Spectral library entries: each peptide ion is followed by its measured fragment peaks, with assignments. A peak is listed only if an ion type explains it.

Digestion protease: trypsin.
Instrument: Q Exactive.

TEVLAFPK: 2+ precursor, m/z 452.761
72.08	319	immonium V
74.06	313	a1+
84.05	153	immonium E-H2O
84.08	138	immonium K-NH3
86.10	662	immonium L/I
102.06	93	immonium E
120.08	132	immonium F
129.10	192	y1-H2O+
130.09	88	y1-NH3+
147.11	254	y1+
185.17	61	VL-CO internal
203.10	790	a2+
213.09	41	b2-H2O+
213.16	159	VL internal
226.15	126	y2-H2O+
231.10	600	b2+
244.17	999	y2+
284.20	264	VLA internal
330.17	61	b3+
391.23	231	y3+
462.27	167	y4+
575.36	278	y5+
674.42	360	y6+
Estimated confidence: 0.99

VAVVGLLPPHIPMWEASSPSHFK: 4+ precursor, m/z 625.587
102.06	86	immonium E
110.07	557	immonium H
120.08	495	immonium F
129.10	273	y1-H2O+
130.09	52	y1-NH3+
143.12	627	a2+
147.11	100	y1+
157.10	58	VG internal
159.09	436	immonium W
171.11	999	b2+
223.15	76	HI-CO internal
229.10	42	PM internal
235.12	307	PH internal
251.15	102	HI internal
270.18	595	b3+
284.20	44	GLL internal
294.18	58	y2+
332.17	59	PPH internal
409.18	47	SPSH internal
431.24	53	y3+
445.26	374	LPPH internal
518.28	55	y4+
539.35	52	b6+
615.33	261	y5+
673.35	93	PPHIPM internal
702.36	115	y6+
789.39	160	y7+
860.42	333	y8+
1403.65	246	y12+
1847.87	564	y16+
Estimated confidence: 0.99

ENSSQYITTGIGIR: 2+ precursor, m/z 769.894
136.08	61	immonium Y
157.06	35	SS-H2O internal
175.07	15	SS internal
175.12	107	y1+
216.10	47	a2+
226.08	148	b2-H2O+
244.09	81	b2+
303.13	43	a3+
313.11	122	b3-H2O+
328.20	18	y3-NH3+
331.13	34	b3+
345.22	101	y3+
400.15	35	b4-H2O+
417.17	21	NSSQ internal
515.33	180	y5+
528.21	21	b5-H2O+
552.31	17	y10-H2O++
616.38	192	y6+
691.27	63	b6-H2O+
717.43	827	y7+
830.51	838	y8+
993.57	999	y9+
1104.60	116	y10-NH3+
1121.64	327	y10+
1208.66	299	y11+
1295.71	122	y12+
Estimated confidence: 0.99